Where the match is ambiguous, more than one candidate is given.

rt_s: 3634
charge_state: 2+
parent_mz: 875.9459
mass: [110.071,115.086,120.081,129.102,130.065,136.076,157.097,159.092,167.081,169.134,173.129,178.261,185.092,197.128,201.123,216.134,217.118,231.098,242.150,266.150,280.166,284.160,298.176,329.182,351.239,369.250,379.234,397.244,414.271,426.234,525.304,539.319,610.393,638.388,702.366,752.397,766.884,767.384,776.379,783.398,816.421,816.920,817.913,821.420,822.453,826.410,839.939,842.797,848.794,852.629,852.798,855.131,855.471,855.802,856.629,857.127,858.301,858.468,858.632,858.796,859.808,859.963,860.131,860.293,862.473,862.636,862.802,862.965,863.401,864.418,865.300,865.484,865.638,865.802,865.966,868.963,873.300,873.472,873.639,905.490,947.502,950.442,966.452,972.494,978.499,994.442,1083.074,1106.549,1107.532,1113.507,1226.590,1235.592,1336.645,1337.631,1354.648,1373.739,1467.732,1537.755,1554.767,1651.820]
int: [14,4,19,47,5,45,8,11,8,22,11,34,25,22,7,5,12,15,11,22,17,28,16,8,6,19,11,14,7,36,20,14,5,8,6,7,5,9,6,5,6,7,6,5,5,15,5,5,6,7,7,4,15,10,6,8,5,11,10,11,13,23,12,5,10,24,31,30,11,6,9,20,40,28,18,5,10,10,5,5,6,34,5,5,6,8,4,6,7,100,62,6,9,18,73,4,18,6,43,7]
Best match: VPSIQIYSSRELEET
Match confidence: 0.99
Not ruled out: n/a
Molecular formula: C76H123N19O28 | Calculated mass: 1749.8785 Da | Mass error: -0.7 ppm | Backbone bonds with an ion: 10 of 14 | From protein: CLIP-associating protein 2 (CLASP2, O75122) | Protein's organism: Homo sapiens | Order taken from the database: R10-L12
Assignments: Imm-Y = 136.08, int(PS-CO) = 157.10, int(PS-H2O) = 167.08, a(2) = 169.13, int(SI-CO) = 173.13, int(PS) = 185.09, b(2) = 197.13, int(SI) = 201.12, y(2)-H2O = 231.10, int(IQ) = 242.15, b(3)-H2O = 266.15, int(PSI-H2O) = 280.17, b(3) = 284.16, int(PSI) = 298.18, int(SIQ) = 329.18, a(4) = 369.25, b(4)-H2O = 379.23, b(4) = 397.24, int(PSIQ) = 426.23, b(5) = 525.30, int(PSIQI) = 539.32, a(6) = 610.39, b(6) = 638.39, y(6) = 776.38, b(14)²⁺ = 816.42, b(14)²⁺ iso1 = 816.92, y(14)²⁺ = 826.41, y(8) = 950.44, y(9) = 1113.51, y(10) = 1226.59, y(11)-H2O = 1336.65, y(11)-NH3 = 1337.63, y(11) = 1354.65, b(12) = 1373.74, y(12) = 1467.73, y(13) = 1554.77, y(14) = 1651.82

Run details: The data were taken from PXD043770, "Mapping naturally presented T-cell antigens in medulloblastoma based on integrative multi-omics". The sample was sourced from Homo sapiens. No protease digestion was performed before the peptides were measured. Acquired on Orbitrap Fusion Lumos with HCD.